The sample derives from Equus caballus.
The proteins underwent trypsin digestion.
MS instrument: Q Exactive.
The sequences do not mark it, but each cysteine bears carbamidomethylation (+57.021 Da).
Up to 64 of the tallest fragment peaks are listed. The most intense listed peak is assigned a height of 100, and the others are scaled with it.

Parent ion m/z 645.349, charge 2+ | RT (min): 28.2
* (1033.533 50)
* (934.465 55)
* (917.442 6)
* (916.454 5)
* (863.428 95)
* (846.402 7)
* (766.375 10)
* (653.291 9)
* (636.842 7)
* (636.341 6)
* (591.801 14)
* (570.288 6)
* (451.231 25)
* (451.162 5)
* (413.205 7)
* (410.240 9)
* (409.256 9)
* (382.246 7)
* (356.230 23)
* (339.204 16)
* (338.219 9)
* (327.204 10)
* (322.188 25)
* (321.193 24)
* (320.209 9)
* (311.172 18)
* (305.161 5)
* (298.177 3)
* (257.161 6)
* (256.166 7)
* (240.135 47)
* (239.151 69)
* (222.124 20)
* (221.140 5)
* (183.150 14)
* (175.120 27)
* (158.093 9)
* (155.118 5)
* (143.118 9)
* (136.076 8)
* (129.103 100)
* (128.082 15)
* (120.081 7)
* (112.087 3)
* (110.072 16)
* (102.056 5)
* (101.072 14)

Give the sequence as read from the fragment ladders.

The neutral mass calculated from the precursor m/z 645.349 and charge 2+ is 1288.683 Da.

Stepping through the y ions from the C-terminus, beginning from water plus a proton (19.018):
y1 175.120: +156.102 = R
y2 322.188: +147.068 = F
y3 451.231: +129.043 = E
y5 653.291: +202.060 = maybe A + M, or D + S; order not shown
y6 766.375: +113.084 = L/I
y7 863.428: +97.053 = P
y8 934.465: +71.037 = A
y9 1033.533: +99.068 = V
Going from the last y ion to the whole peptide (MH+): 256.16 = maybe K + Q; order not shown

b series, read from the N-terminus, beginning at a proton (1.007):
b2 257.161: +256.154 = maybe K + Q; order not shown
b3 356.230: +99.069 = V

Sequence with mass gaps: [256.154 Da]VAPL[202.060 Da]EFR. L = Leu or Ile.

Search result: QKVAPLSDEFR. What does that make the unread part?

QK accounts for the 256.154 gap (calc. 256.154).
SD accounts for the 202.060 gap (calc. 202.059).
The whole peptide comes to 1288.678 Da, against 1288.683 measured.

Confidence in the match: 99%
Fragment ions:
- a1+, 101.072
- immonium E, 102.056
- immonium R-NH3, 112.087
- immonium F, 120.081
- y1-NH3+, 158.093
- y1+, 175.120
- b2-H2O+, 239.151
- b2-NH3+, 240.135
- b2+, 257.161
- PLS internal, 298.177
- y2-NH3+, 305.161
- y2+, 322.188
- b3-H2O+, 338.219
- b3-NH3+, 339.204
- b3+, 356.230
- b4-H2O+, 409.256
- b4-NH3+, 410.240
- PLSD internal, 413.205
- y3+, 451.231
- prec-H2O++, 636.341
- prec-H2O++ isotope, 636.842
- y5+, 653.291
- y6+, 766.375
- y7-NH3+, 846.402
- y7+, 863.428
- y8-H2O+, 916.454
- y8-NH3+, 917.442
- y8+, 934.465
- y9+, 1033.533